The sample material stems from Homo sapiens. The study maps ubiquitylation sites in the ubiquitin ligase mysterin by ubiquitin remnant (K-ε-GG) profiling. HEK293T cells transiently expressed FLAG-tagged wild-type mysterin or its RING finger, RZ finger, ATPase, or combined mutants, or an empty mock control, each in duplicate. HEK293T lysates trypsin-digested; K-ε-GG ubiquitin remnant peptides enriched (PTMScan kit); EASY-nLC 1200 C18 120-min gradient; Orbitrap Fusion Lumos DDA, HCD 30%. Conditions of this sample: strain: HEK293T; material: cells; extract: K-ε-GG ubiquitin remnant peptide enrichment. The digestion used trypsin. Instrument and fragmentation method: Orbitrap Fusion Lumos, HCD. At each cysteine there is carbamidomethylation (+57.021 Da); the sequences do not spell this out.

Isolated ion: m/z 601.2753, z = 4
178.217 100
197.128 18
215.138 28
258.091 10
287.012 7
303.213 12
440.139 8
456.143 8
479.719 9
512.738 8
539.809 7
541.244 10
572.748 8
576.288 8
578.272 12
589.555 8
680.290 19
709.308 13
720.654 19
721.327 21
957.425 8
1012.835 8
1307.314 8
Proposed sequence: ELPCTSLK[GG]SEDATFMCDKR [0.90]
Cleavages seen: 6 of 18; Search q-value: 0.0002; Species: Homo sapiens; Order not shown by the fragments: E1-L2, P3-K8, S9-A12, T13-F14, C16-D17, K18-R19
Fragment ions:
ion	m/z
a2	215.14
y2	303.21
y4	578.27
y11++	680.29
y5	709.31
y17+++	720.65
y7	957.43